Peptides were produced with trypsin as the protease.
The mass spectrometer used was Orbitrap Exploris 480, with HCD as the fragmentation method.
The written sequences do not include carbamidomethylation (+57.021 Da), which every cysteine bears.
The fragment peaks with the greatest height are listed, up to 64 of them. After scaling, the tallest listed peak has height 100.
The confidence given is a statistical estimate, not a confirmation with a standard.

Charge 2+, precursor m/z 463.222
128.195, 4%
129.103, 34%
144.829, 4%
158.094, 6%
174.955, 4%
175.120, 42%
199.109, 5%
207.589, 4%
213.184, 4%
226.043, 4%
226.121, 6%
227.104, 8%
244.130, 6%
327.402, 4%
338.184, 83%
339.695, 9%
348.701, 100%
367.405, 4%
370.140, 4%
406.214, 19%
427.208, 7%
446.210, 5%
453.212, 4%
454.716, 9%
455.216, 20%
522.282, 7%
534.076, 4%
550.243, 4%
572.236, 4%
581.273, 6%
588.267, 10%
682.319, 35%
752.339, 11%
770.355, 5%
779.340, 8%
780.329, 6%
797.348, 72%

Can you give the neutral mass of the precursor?
924.429 Da, from (m/z − 1.00728) × 2.

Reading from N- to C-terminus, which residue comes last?
Arginine, written R.

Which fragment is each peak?
175.120 = y1 +R; 338.184 = y2 +Y; 453.212 = y3 +D; 581.273 = y4 +Q; 682.319 = y5 +T; 797.348 = y6 +D; 244.130 = b2 +KD; 588.267 = b5 +TQD; 158.094 = y1-NH3; 779.340 = y6-H2O; 226.121 = b2-H2O; 227.104 = b2-NH3; 454.716 = prec-NH3++

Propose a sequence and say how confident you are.
KDTQDYR
Match confidence: 99%
Could also be: none in contention